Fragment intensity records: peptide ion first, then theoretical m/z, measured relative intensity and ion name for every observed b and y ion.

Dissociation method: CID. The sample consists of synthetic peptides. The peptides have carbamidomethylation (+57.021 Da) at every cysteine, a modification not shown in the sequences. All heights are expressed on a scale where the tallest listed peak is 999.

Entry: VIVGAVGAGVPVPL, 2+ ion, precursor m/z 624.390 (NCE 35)
1019.625 | 999 <b12+>
936.551 | 20 <y11+>
823.504 | 460 <b10+>
808.493 | 50 <y9+>
724.435 | 50 <b9+>
709.424 | 150 <y8+>
667.414 | 110 <b8+>
652.403 | 30 <y7+>
596.377 | 80 <b7+>
581.366 | 110 <y6+>
539.355 | 120 <b6+>
524.344 | 40 <y5+>
440.287 | 50 <b5+>
425.276 | 220 <y4+>
229.155 | 539 <y2+>

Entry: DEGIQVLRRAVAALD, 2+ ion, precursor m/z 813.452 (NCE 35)
911.495 | 10 <b8+>
755.939 | 999 <y14++>
746.933 | 210 <b14++>
715.410 | 20 <y7+>
691.417 | 330 <y13++>
690.391 | 120 <b13++>
654.873 | 40 <b12++>
619.354 | 30 <b11++>
569.820 | 20 <b10++>
534.301 | 20 <b9++>
302.098 | 10 <b3+>

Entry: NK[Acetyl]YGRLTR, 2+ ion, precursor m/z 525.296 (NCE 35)
935.542 | 10 <y7+>
875.473 | 869 <b7+>
774.426 | 180 <b6+>
765.437 | 200 <y6+>
661.342 | 300 <b5+>
602.373 | 150 <y5+>
545.352 | 40 <y4+>
505.241 | 130 <b4+>
468.275 | 340 <y7++>
448.219 | 390 <b3+>
438.240 | 160 <b7++>
389.251 | 400 <y3+>
387.716 | 60 <b6++>
383.222 | 180 <y6++>
331.174 | 20 <b5++>
301.690 | 60 <y5++>
285.156 | 999 <b2+>
276.167 | 190 <y2+>
273.180 | 10 <y4++>
175.119 | 500 <y1+>